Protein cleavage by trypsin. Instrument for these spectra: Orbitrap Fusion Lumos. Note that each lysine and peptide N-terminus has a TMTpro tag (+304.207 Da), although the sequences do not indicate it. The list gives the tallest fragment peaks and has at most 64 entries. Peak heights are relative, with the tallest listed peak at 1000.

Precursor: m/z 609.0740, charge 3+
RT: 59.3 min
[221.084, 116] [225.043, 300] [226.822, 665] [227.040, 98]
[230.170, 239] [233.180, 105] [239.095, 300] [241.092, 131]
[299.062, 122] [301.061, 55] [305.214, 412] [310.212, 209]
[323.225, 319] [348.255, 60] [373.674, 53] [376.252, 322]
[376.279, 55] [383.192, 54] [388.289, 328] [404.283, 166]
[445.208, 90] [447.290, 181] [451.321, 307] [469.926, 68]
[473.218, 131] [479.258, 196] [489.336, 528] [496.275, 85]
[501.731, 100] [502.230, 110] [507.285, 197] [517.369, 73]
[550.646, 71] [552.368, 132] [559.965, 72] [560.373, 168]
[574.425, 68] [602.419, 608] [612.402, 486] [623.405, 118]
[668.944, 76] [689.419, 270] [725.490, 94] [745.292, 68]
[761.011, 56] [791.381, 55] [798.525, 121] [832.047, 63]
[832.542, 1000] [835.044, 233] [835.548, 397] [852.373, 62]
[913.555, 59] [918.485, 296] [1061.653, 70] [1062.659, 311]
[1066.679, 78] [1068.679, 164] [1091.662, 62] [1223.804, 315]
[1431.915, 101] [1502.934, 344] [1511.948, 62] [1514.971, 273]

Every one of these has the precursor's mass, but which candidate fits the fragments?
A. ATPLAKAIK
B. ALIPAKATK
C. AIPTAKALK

ALIPAKATK, labeled B. Matched b and y fragment ions: 3 for A, 10 for B and 5 for C.

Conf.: almost certain
Ions assigned: 305.214 = intact tag; 348.255 = a1; 376.252 = b1; 451.321 = y1; 489.336 = b2; 552.368 = y2; 574.425 = a3; 602.419 = b3; 612.402 = y6(2+); 623.405 = y3; 668.944 = y7(2+); 725.490 = y8(2+); 1223.804 = y6